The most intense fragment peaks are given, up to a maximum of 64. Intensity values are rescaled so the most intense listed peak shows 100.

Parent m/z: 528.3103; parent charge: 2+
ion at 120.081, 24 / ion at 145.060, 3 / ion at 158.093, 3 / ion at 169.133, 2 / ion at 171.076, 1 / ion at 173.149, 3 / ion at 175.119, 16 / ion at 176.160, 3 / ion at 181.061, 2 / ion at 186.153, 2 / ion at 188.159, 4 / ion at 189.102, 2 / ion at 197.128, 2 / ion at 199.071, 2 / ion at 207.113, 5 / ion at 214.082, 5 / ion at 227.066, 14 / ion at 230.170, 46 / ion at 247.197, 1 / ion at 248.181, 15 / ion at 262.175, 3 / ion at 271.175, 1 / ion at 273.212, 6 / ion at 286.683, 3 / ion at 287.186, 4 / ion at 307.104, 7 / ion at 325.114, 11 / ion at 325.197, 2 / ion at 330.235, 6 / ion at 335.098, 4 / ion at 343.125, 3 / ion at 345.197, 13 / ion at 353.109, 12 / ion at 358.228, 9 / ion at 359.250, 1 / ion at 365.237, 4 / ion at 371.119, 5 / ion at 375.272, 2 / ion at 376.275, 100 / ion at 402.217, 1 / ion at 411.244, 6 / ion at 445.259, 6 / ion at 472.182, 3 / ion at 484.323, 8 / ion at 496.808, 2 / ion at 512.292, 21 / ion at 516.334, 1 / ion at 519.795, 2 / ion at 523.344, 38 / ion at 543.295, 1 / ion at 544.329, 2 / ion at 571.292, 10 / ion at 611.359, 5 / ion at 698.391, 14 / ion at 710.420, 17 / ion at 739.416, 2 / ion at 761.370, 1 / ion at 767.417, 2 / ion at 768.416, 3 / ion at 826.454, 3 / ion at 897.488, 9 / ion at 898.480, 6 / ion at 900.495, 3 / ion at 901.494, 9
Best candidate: [TMT6plex]-QSVSHIR, probability 98%
Matched intensity: 25%
Backbone bonds with an ion: 5 of 6
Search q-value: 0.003
Organism: Homo sapiens
Observed mass: 1054.606 Da
Peak identities: 175.119 [y1]; 512.292 [y4]; 611.359 [y5]; 698.391 [y6]; 358.228 [b1]; 445.259 [b2]; 544.329 [b3]; 768.416 [b5]; 158.093 [y1-NH3]; 271.175 [y2-NH3]; 330.235 [a1]; 516.334 [a3]; 519.795 [precursor-NH3 2+]; 230.170 [whole tag]

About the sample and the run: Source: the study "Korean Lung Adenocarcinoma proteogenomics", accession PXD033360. In terms of species, the sample is from Homo sapiens. The sample: material: lung tissue; clinical group: never-smoker lung adenocarcinoma without EGFR or ALK alteration; extract: tryptic peptides, high-pH reversed-phase fraction, global proteome; fraction: 14. The proteins underwent trypsin digestion. For these measurements the instrument was Q Exactive and fragmentation was done by HCD.